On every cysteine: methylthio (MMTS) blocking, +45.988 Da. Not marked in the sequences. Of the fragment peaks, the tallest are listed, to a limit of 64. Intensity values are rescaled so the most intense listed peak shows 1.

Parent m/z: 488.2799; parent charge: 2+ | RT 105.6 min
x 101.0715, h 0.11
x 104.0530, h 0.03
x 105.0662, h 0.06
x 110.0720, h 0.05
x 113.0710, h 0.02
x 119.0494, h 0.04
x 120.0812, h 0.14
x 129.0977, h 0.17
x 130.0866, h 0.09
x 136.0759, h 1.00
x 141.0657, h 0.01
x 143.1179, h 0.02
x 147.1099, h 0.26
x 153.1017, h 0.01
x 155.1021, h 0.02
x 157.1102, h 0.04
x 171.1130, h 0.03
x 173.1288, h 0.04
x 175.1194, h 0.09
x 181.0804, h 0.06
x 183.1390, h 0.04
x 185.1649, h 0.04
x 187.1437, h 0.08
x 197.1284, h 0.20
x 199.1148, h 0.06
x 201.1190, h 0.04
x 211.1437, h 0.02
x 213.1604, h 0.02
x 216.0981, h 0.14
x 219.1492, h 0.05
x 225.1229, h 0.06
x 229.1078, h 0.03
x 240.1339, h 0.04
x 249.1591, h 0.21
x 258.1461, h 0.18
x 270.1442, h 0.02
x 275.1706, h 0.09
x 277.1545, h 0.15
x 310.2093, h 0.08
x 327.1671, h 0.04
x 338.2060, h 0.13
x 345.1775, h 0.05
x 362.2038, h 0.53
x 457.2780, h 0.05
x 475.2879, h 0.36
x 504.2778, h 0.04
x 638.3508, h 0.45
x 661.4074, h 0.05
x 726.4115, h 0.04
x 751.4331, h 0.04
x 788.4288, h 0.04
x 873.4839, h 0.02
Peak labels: immonium Q (101.0715), y1-NH3 (130.0866), immonium Y (136.0759), y1 (147.1099), a2 (197.1284), internal SQ (216.0981), b2 (225.1229), internal IY-CO (249.1591), y2-NH3 (258.1461), y2 (275.1706), internal IY (277.1545), a3 (310.2093), b3 (338.2060), y3-NH3 (345.1775), y3 (362.2038), y4-H2O (457.2780), y4 (475.2879), y5 (638.3508), y6 (751.4331)
Peptide matches: {"(-17.03)-QLIYLSQK": 0.99}
PTMs: cyclisation to pyroglutamate on the N-terminus
Chemical formula: C46H74N10O13
Bonds covered: 6 of 7
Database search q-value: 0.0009
From protein: Albumin (ALB, P19121)
Residues: 243-250
Species: Gallus gallus
Residues the ladder does not order: Q1-L2

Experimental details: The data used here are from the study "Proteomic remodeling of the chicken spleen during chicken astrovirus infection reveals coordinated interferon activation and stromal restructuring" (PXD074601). The sample was prepared from Gallus gallus. Recorded for this sample: strain: specific-pathogen-free White Leghorn; material: spleen; time: 4 days post-infection. Protein cleavage by trypsin. The instrument in this experiment was Q Exactive.